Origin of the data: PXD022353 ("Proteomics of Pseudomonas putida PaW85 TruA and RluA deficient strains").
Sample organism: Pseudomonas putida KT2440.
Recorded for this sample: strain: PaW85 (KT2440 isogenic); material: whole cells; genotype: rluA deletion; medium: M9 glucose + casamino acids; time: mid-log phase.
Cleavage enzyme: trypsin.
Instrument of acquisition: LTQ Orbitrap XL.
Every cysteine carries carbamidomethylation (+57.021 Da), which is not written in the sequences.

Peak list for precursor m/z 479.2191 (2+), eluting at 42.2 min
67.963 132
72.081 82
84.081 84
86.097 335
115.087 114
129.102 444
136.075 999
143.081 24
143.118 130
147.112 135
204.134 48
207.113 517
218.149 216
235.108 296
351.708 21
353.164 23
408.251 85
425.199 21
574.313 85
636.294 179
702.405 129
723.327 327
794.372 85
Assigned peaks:
y1 +K 147.112
y3 +YD 425.199
y5 +PN 636.294
y6 +S 723.327
y7 +A 794.372
b2 +YA 235.108
y1-H2O 129.102
y6-H2O++ 353.164
a2 207.113
Imm-K-NH3 84.081
Imm-Y 136.075
Best candidate: YASPNYDK, probability 0.99
Elemental formula: C43H60N10O15
Monoisotopic mass: 956.4240 Da
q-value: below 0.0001
From protein: Leucine--tRNA ligase (leuS, Q88DN1)
Residues: 510-517
Species: Pseudomonas putida
Neutral mass: 956.424 Da
Order taken from the database: P4-N5, Y6-D7